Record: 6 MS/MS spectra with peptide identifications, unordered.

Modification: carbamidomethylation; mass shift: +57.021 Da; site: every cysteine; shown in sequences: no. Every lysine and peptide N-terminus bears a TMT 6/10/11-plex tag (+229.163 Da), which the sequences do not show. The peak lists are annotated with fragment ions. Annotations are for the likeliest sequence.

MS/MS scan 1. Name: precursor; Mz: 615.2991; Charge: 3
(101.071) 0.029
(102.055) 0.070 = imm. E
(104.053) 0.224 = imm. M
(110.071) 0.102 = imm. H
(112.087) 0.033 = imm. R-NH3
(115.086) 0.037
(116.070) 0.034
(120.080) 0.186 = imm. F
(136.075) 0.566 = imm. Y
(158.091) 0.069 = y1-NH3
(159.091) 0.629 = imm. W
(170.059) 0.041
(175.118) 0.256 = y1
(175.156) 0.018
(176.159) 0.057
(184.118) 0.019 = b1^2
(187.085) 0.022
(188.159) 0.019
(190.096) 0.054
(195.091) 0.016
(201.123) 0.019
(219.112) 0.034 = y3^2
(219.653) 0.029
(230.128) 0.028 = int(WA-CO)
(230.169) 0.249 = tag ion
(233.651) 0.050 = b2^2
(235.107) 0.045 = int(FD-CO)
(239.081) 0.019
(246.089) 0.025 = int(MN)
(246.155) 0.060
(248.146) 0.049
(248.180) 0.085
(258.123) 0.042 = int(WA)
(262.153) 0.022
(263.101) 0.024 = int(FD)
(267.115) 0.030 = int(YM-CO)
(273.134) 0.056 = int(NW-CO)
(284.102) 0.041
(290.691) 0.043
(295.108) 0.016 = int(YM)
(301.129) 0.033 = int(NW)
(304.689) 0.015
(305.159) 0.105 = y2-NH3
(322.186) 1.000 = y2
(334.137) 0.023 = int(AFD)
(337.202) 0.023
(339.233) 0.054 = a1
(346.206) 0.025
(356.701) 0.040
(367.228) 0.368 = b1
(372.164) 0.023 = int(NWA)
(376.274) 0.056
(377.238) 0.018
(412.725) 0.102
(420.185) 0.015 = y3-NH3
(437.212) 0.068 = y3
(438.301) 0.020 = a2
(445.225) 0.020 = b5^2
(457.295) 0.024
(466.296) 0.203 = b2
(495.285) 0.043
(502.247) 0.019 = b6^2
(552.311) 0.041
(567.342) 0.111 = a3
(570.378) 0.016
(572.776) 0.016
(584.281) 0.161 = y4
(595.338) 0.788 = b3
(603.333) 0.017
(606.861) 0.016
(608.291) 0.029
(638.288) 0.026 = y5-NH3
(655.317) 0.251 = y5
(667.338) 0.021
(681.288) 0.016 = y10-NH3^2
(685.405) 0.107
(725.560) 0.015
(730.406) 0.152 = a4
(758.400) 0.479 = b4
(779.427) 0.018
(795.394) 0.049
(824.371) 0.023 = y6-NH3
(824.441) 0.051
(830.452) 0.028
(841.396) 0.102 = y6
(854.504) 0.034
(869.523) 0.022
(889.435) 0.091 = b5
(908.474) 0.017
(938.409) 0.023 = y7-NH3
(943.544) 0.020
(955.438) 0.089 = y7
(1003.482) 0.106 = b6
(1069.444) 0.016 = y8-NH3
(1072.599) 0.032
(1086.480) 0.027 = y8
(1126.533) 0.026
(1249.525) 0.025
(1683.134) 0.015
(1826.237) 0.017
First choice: HVEYMNWAFDFR
Match confidence: very high
Cleavages seen: 11 of 11 | Source protein: Amine oxidase (NEMVEDRAFT_v1g230529, A7SMM6) | Protein's organism: Nematostella vectensis | Measured neutral mass: 1842.875 Da

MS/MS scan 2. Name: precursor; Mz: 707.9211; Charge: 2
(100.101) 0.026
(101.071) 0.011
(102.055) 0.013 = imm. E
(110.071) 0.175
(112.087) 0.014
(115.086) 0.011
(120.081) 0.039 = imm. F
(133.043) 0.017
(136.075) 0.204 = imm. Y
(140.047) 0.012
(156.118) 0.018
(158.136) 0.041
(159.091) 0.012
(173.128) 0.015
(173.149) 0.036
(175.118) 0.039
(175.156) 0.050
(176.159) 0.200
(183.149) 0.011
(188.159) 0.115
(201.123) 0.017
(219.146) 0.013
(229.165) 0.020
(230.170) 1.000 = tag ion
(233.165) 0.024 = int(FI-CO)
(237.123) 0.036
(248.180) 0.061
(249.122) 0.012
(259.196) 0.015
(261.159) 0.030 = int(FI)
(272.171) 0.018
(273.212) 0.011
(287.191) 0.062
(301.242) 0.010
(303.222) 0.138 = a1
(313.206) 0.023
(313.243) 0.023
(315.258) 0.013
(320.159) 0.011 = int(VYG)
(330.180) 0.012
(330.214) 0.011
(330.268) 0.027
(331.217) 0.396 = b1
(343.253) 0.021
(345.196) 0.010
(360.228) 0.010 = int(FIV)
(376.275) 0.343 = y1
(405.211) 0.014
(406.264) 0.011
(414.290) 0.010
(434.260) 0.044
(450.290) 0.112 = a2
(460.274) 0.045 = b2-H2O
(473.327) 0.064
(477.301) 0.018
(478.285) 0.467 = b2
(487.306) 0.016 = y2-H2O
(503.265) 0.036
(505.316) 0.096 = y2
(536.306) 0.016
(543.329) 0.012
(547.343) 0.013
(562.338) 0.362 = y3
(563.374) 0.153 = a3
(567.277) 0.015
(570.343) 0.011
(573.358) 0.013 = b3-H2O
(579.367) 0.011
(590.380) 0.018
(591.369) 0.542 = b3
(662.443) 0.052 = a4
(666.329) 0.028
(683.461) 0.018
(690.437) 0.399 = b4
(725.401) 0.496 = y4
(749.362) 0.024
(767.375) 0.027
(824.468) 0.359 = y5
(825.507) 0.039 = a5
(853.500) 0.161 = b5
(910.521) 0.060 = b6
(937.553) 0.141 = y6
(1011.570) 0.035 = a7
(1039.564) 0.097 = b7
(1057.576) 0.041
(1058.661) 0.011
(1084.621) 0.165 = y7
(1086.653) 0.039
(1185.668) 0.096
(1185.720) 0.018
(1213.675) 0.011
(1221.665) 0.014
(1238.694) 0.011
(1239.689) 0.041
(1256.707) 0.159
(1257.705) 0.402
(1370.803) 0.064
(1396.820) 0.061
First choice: TFIVYGEK
Match confidence: very high
Cleavages seen: 7 of 7 | Source protein: Uncharacterized protein (NEMVEDRAFT_v1g239955, A7RQE8) | Protein's organism: Nematostella vectensis | Measured neutral mass: 1413.828 Da

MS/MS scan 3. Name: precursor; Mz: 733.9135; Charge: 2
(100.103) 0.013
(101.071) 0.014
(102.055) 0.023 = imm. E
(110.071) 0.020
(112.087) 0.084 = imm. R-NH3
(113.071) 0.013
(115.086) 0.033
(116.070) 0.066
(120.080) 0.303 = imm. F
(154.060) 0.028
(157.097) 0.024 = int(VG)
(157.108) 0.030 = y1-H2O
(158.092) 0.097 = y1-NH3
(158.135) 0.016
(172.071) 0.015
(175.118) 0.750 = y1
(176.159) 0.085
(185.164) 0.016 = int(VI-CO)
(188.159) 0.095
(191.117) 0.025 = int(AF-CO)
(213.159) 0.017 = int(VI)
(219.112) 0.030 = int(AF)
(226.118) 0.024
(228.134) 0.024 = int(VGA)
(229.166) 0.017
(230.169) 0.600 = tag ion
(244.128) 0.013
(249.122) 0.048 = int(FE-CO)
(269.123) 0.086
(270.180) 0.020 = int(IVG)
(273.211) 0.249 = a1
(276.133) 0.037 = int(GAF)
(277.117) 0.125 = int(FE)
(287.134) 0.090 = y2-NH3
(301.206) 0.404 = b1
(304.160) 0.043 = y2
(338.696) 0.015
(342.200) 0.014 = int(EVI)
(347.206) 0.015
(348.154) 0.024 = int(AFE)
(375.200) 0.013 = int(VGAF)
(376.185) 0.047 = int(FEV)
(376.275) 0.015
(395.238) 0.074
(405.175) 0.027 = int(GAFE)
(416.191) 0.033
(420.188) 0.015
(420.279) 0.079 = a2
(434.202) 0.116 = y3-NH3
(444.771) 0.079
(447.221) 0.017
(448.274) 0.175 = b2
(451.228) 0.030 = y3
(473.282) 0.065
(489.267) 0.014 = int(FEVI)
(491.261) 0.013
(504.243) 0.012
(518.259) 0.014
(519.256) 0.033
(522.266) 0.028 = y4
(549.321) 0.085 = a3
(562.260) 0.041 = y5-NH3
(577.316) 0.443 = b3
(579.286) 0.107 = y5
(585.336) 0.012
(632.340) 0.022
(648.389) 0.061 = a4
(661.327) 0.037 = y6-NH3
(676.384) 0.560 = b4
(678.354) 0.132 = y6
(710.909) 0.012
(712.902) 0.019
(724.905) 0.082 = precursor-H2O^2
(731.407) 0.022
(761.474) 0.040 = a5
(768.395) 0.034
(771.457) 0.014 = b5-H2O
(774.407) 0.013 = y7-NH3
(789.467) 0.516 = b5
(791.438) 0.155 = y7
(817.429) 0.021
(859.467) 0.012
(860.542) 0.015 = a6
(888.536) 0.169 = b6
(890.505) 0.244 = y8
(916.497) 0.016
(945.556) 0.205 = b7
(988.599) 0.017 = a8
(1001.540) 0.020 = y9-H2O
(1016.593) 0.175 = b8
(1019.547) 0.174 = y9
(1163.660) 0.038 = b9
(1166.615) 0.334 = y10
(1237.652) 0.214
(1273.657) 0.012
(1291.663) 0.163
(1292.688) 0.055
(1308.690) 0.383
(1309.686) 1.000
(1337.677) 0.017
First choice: AFEVIVGAFER
Match confidence: very high
Cleavages seen: 10 of 10 | Source protein: histidine--tRNA ligase (NEMVEDRAFT_v1g185216, A7S3F9) | Protein's organism: Nematostella vectensis | Measured neutral mass: 1465.812 Da

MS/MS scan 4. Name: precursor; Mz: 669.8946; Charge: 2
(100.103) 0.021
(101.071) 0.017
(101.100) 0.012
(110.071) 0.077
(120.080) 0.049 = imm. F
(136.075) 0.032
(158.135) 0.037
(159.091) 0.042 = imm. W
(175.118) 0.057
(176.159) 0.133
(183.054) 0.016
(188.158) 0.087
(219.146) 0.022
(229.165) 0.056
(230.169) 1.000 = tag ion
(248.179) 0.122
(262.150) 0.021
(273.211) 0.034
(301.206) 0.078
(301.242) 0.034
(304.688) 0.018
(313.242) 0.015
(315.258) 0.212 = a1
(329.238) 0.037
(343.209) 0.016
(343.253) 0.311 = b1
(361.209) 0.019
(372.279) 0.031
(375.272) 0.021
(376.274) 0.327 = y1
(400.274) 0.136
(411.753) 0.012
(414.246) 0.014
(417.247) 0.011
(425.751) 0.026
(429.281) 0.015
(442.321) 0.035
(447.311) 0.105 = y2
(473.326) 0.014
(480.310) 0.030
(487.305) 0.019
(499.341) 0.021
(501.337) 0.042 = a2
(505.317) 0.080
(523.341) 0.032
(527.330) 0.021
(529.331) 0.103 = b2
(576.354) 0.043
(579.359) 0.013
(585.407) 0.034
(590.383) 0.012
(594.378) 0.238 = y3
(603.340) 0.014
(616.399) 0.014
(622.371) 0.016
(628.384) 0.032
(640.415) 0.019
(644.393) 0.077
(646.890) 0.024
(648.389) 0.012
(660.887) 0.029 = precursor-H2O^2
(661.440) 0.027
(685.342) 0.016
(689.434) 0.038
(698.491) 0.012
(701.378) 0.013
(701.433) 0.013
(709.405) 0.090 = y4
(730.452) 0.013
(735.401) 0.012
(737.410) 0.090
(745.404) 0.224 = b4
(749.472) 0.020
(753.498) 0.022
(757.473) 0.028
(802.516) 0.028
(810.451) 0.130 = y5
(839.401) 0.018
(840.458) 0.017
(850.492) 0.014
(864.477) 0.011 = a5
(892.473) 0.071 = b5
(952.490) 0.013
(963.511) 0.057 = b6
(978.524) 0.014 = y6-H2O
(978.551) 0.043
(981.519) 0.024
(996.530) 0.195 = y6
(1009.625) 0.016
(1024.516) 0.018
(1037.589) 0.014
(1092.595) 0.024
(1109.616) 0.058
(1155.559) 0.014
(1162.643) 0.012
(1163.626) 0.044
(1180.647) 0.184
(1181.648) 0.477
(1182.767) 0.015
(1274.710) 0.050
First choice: LWTDFAK
Match confidence: very high
Cleavages seen: 6 of 6 | Source protein: Carboxylic ester hydrolase (NEMVEDRAFT_v1g171912, A7SLM1) | Protein's organism: Nematostella vectensis | Measured neutral mass: 1337.775 Da

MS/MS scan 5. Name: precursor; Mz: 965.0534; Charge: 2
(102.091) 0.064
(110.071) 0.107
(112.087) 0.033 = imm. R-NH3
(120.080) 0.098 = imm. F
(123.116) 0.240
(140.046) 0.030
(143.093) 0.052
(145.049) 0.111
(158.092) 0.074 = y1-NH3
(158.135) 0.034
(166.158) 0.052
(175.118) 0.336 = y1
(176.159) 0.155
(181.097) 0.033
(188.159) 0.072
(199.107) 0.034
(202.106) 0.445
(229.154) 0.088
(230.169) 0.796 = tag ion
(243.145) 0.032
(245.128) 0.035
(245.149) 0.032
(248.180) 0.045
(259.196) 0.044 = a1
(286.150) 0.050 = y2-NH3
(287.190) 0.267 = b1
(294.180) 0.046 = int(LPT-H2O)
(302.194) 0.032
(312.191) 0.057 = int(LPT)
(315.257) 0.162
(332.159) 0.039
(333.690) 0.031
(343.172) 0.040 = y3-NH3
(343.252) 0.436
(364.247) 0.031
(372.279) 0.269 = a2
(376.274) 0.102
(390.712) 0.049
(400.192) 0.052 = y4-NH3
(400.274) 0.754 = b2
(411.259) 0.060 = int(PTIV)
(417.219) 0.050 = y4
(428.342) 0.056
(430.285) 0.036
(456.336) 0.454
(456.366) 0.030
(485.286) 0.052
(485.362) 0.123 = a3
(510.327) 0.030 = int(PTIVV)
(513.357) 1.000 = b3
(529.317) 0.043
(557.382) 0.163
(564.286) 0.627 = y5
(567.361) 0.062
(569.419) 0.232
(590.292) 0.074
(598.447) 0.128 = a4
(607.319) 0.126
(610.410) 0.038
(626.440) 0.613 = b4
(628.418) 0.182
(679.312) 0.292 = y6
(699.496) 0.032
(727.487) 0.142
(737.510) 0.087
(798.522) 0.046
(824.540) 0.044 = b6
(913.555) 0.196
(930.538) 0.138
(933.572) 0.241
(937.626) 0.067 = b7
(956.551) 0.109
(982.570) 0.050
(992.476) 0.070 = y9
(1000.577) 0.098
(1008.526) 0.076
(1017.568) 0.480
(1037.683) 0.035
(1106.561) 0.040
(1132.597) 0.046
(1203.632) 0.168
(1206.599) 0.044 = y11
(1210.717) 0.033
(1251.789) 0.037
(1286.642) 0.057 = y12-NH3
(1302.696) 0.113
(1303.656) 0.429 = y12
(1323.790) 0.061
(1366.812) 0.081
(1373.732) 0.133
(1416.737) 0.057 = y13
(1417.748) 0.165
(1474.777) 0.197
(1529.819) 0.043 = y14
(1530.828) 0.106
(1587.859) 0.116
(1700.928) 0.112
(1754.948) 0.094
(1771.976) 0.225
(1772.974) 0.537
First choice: GLLLPTIVVDDFGGQR
Match confidence: very high
Cleavages seen: 11 of 15 | Source protein: Poly [ADP-ribose] polymerase (NEMVEDRAFT_v1g88877, A7RPC2) | Protein's organism: Nematostella vectensis | Measured neutral mass: 1928.092 Da

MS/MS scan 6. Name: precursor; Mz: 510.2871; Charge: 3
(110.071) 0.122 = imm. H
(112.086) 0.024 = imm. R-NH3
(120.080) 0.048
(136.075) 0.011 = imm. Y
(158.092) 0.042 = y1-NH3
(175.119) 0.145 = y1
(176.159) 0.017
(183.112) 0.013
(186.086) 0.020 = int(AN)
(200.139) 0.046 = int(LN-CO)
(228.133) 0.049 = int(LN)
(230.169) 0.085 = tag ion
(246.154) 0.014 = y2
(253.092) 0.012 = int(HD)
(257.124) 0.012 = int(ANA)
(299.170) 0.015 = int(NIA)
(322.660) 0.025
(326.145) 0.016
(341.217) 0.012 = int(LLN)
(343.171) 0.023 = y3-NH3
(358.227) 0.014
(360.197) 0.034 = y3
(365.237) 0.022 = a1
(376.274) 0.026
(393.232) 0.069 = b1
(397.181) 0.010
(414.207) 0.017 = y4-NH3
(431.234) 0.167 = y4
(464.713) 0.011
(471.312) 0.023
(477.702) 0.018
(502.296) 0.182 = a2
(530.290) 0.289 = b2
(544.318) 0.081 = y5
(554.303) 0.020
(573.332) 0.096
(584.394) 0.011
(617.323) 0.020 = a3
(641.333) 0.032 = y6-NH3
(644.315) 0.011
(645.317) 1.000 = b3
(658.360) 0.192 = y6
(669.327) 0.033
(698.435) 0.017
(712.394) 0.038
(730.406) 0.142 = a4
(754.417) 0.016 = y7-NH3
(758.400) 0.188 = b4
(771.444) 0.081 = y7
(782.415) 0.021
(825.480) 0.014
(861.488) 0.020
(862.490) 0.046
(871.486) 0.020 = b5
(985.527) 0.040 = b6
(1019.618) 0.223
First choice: YHDLLNIANAR
Match confidence: very high
Cleavages seen: 10 of 10 | Source protein: Uncharacterized protein (NEMVEDRAFT_v1g221291, A7T2A8) | Protein's organism: Nematostella vectensis | Measured neutral mass: 1527.839 Da

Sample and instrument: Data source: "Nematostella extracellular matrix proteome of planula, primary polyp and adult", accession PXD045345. The sample derives from Nematostella vectensis. Digested with trypsin. Spectrometer: Q Exactive.